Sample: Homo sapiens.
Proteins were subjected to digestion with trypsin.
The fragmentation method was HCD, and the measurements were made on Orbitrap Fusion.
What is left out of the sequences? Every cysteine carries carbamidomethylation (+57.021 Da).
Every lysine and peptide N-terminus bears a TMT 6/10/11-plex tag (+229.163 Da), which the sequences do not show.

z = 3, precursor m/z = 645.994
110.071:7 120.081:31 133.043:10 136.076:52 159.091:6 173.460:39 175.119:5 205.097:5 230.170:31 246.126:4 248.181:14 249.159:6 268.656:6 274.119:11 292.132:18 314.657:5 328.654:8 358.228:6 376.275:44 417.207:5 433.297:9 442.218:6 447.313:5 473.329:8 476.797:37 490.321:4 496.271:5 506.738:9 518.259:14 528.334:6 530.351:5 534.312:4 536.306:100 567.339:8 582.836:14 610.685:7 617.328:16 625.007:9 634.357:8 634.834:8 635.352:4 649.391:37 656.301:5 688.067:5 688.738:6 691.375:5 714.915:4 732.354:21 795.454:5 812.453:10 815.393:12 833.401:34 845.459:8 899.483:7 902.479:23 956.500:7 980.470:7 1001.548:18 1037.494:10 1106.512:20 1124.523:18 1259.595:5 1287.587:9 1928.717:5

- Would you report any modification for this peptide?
  Yes. To report: deamidation on N4.

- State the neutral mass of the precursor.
  1934.960 Da, which is the difference m/z − 1.00728 multiplied by 3.

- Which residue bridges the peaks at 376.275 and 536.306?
  Observed difference: 160.031. Matching residue: cysteine (C) with carbamidomethylation. Residue mass: 160.031.

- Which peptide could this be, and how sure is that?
  QCVN[Deamidated]TFGSYICK, probability 99%

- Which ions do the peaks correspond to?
  immonium F at 120.081, immonium C(cam) at 133.043, immonium Y at 136.076, internal FG at 205.097, intact tag at 230.170, y2(2+) at 268.656, b1 at 358.228, y1 at 376.275, b2 at 518.259, y2 at 536.306, b3 at 617.328, y3 at 649.391, b4 at 732.354, y4 at 812.453, b5-H2O at 815.393, b5 at 833.401, y5 at 899.483, y6 at 956.500, b6 at 980.470, b7 at 1037.494, b8-H2O at 1106.512, b8 at 1124.523, a9 at 1259.595, b9 at 1287.587

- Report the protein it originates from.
  Nephronectin (NPNT, Q6UXI9), residues 185 to 196.

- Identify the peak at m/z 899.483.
  The peak at m/z 899.483 belongs to y5, i.e. the last 5 residues (SYICK), charge 1+.